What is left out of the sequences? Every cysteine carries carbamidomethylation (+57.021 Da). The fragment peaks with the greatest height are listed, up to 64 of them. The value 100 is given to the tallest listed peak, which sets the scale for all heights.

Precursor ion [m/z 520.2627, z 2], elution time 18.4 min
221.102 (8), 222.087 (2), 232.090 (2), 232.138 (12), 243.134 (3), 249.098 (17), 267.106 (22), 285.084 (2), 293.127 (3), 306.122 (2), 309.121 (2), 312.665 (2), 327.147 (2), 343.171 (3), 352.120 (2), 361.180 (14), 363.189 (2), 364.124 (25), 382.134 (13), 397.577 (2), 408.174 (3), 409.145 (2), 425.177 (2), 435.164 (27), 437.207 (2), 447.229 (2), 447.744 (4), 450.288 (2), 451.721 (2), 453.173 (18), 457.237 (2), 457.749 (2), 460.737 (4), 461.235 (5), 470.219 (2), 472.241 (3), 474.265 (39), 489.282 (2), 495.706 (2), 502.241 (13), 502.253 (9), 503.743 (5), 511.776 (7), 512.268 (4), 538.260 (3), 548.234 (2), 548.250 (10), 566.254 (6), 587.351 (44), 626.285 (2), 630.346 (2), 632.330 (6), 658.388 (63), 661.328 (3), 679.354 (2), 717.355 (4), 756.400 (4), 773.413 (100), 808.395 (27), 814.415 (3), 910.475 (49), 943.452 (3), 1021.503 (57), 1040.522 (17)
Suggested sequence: EHDALIEGR (almost certain)
Molecular formula: C43H70N14O16
Theoretical neutral mass: 1038.5094 Da
Matched intensity: 72%
Measured neutral mass: 1038.511 Da
Residues the ladder does not order: G8-R9
Assigned peaks:
232.138: y(2)
361.180: y(3)
474.265: y(4)
587.351: y(5)
658.388: y(6)
773.413: y(7)
910.475: y(8)
267.106: b(2)
382.134: b(3)
453.173: b(4)
566.254: b(5)
808.395: b(7)
343.171: y(3)-18
457.237: y(4)-17
756.400: y(7)-17
447.229: y(8)-17^2+
249.098: b(2)-18
364.124: b(3)-18
435.164: b(4)-18
548.250: b(5)-18
661.328: b(6)-18
425.177: a(4)
538.260: a(5)
243.134: internal IE

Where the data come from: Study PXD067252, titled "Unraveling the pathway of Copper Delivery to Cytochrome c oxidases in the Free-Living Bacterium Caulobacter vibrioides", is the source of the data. In terms of species, the sample is from Caulobacter vibrioides NA1000. Experimental condition: strain: NA1000; material: whole cells. Protein digestion was performed with trypsin. Spectra were acquired on timsTOF Pro.